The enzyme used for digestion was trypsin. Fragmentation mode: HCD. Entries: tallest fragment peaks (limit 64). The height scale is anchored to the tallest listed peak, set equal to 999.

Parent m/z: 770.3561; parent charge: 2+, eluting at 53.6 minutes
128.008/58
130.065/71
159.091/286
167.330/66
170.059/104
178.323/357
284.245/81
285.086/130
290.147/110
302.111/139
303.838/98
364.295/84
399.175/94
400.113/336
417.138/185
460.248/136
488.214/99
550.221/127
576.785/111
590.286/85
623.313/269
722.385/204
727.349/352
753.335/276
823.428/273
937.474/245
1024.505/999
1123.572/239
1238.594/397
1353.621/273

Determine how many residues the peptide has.
13 residues.

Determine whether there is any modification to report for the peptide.
No.

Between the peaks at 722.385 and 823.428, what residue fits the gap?
The difference is 101.043, which corresponds to threonine (T), residue mass 101.048.

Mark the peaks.
y2 290.147
y4 460.248
y5 623.313
y6 722.385
y7 823.428
y8 937.474
y9 1024.505
y10 1123.572
y11 1238.594
y12 1353.621
b2 302.111
b3 417.138
imm W 159.091

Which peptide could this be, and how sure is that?
WDDVSNTVYAVRD
Confidence: 0.99
Alternatives: none

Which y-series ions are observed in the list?
y2, y4, y5, y6, y7, y8, y9, y10, y11 and y12.

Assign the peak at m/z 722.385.
You are looking at y6 at m/z 722.385, which corresponds to the last 6 residues (VYAVRD), charge 1+.

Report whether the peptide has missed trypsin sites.
1 left uncut: after R12.